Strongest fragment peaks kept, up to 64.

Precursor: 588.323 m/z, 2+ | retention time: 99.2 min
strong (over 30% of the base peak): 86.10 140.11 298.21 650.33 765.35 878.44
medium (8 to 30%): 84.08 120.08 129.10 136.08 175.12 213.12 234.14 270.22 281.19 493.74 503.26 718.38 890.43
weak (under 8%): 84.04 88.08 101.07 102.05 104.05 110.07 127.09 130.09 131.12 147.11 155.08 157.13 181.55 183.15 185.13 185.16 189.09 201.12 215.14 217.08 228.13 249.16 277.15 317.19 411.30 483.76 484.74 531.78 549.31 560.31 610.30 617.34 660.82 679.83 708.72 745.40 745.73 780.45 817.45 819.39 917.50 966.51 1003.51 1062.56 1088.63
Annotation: imm(E-H2O) = 84.04; imm(L/I) = 86.10; imm(E) = 102.05; imm(F) = 120.08; y1 = 175.12; a2 = 270.22; b2-NH3 = 281.19; b2 = 298.21; y3 = 317.19; b3 = 411.30; y5 = 503.26; y9++ = 531.78; y6 = 650.33; y7 = 765.35; y8 = 878.44; y9 = 1062.56
Peptide matches:
1) LK(+56.03)IDFGEAAR, 0.90
Mods: propionylation on K2
Elemental formula: C53H86N14O16
Theoretical neutral mass: 1174.6346 Da
Intensity explained: 53%
Backbone bonds with an ion: 7 of 9
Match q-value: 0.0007
Protein match: Guanine nucleotide-binding protein G(i) subunit alpha-3 (GNAI3, P08754)
Position in protein: 91-100
Species: Homo sapiens
Neutral mass: 1174.631 Da
Residues the ladder does not order: G6-E7

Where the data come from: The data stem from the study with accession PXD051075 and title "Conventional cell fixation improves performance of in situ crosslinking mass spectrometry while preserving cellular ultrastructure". Species listed for the study: Escherichia coli and Homo sapiens. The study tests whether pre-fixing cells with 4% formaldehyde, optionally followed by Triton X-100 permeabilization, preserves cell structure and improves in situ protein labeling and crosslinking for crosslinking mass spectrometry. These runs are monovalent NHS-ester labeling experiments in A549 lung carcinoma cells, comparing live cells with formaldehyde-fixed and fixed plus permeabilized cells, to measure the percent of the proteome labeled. Conditions of this sample: strain: A549; material: cells; treatment: 4% formaldehyde fixation; dose: 1 mM labeling reagent; time: 30 min labeling; medium: Ham's F-12K with 10% FBS. Proteins were digested with trypsin. Precursors were fragmented using HCD; instrument: Orbitrap Eclipse.